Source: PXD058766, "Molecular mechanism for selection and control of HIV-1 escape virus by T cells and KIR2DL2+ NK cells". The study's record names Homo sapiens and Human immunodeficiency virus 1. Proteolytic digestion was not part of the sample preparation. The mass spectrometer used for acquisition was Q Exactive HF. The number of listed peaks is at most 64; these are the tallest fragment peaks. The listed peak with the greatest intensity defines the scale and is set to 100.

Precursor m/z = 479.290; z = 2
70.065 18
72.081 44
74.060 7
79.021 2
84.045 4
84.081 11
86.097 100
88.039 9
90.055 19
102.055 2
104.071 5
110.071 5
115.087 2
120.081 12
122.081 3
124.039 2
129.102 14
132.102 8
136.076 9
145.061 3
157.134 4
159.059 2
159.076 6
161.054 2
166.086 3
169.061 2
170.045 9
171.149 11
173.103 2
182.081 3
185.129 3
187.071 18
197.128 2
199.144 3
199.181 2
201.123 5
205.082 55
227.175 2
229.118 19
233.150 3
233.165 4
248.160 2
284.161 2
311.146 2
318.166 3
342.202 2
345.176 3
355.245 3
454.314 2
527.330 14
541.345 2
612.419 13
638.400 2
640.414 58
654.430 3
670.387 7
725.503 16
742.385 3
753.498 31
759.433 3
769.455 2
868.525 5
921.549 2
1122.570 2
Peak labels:
mz,ion
72.081,imm(V)
74.060,imm(T)
86.097,imm(L/I)
88.039,imm(D)
90.055,y1
157.134,internal-AL-CO
171.149,a2
185.129,internal-AL
187.071,y2-H2O
199.144,b2
199.181,internal-LL-CO
201.123,internal-LD-CO
205.082,y2
227.175,internal-LL
229.118,internal-LD
318.166,y3
342.202,internal-LLD
355.245,b3
527.330,b5
612.419,a6
640.414,b6
725.503,a7
753.498,b7
759.433,y7
868.525,b8
ID: VVRTALLDA
Probability correct: 99%
Modified residues: none
Molecular formula: C42H76N12O13
Calculated mass: 956.5655 Da
Bonds covered: 6 of 8
Protein: 60 kDa heat shock protein, mitochondrial (HSPD1, P10809)
Protein positions: 524-532
Species: Homo sapiens
Precursor neutral mass: 956.565 Da
Order taken from the database: T4-A5